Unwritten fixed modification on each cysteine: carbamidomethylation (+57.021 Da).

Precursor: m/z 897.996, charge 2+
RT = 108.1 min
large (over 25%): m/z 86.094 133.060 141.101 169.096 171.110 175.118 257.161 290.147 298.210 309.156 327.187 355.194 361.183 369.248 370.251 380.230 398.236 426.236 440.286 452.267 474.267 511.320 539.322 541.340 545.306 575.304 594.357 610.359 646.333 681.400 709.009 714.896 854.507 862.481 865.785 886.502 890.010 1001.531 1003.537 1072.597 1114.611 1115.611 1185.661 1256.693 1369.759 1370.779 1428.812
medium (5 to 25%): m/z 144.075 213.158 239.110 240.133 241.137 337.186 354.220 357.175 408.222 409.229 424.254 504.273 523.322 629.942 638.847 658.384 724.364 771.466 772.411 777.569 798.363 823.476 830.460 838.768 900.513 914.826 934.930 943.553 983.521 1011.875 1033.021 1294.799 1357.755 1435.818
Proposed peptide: APASVLAALDDLLAIADR
Probability: 0.99
PTMs: none
Theoretical neutral mass: 1793.9887 Da
Matched intensity: 44%
Protein match: ATP phosphoribosyltransferase regulatory subunit (hisZ, A0ABR6V2Q8)
Species: Pseudomonas taiwanensis
Order taken from the database: S4-V5
Matched peaks:
- immonium L/I, 86.094
- a2+, 141.101
- b2+, 169.096
- y1+, 175.118
- b3+, 240.133
- y2+, 290.147
- b4-H2O+, 309.156
- y3+, 361.183
- int LAAL, 369.248
- b5-H2O+, 408.222
- b5+, 426.236
- y4+, 474.267
- b6+, 539.322
- y5+, 545.306
- b7+, 610.359
- y6+, 658.384
- b8+, 681.400
- y7+, 771.466
- y17++, 862.481
- y8+, 886.502
- y9-H2O+, 983.521
- y9+, 1001.531
- y10+, 1114.611
- y10+ 13C, 1115.611
- y11+, 1185.661
- y12+, 1256.693
- y13+, 1369.759

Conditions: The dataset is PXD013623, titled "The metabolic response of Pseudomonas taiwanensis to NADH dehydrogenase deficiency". The specimen is from Pseudomonas taiwanensis. The sample: strain: VLB120; material: cells. For digestion, trypsin was used. Acquisition instrument: 6550 iFunnel Q-TOF LC/MS.